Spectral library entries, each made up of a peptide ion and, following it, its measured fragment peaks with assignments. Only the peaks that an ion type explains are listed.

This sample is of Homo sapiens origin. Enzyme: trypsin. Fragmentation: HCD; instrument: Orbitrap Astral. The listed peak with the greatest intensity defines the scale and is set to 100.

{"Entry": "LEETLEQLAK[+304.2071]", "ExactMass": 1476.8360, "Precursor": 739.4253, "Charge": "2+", "mz": [215.138, 243.133, 305.215, 372.176, 451.323, 455.211, 522.355, 586.306, 635.437, 746.472, 763.500, 892.538, 1106.669], "intensity": [49, 82, 15, 39, 100, 39, 73, 41, 67, 22, 16, 35, 13], "annotation": ["a2", "b2", "tag ion", "b3", "y1", "b4-H2O", "y2", "b5", "y3", "y4-NH3", "y4", "y5", "y7"]}
Estimated probability: 0.90
Close rivals: LEETIEQLAK[+304.2071] (confidence 0.05)

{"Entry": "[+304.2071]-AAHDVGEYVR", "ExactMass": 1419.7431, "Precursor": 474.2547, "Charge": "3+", "mz": [110.071, 112.087, 136.075, 158.092, 175.119, 181.109, 187.071, 187.107, 209.104, 215.104, 235.144, 253.092, 257.161, 263.138, 274.187, 286.140, 292.677, 305.214, 324.129, 341.184, 348.256, 350.135, 350.191, 376.251, 399.723, 401.165, 419.295, 420.224, 428.233, 437.250, 447.289, 449.203, 487.737, 492.756, 523.254, 548.286, 566.292, 584.347, 605.303, 606.292, 623.314, 699.373, 722.382, 819.395, 837.409, 974.467, 1045.506], "intensity": [100, 2, 10, 5, 23, 3, 1, 5, 2, 3, 5, 9, 7, 2, 3, 3, 36, 3, 3, 3, 4, 7, 77, 34, 3, 2, 7, 6, 5, 13, 89, 3, 9, 7, 2, 3, 4, 3, 2, 3, 49, 2, 40, 2, 38, 6, 5], "annotation": ["H immonium", "R-NH3 immonium", "Y immonium", "y1-NH3", "y1", "internal AH-CO", "internal GE", "internal DV-CO", "internal AH", "internal DV", "internal YV-CO", "internal HD", "y2-NH3", "internal YV", "y2", "internal VGE", "b3++", "tag ion", "internal AHD", "b4-H2O++", "a1", "internal GEY", "b4++", "b1", "b5++", "internal DVGE", "a2", "y3-NH3", "b6++", "y3", "b2", "internal VGEY", "y8++", "b7++", "y9++", "y4-H2O", "y4", "b3", "y5-H2O", "y5-NH3", "y5", "b4", "y6", "y7-H2O", "y7", "y8", "y9"]}
Estimated probability: 0.99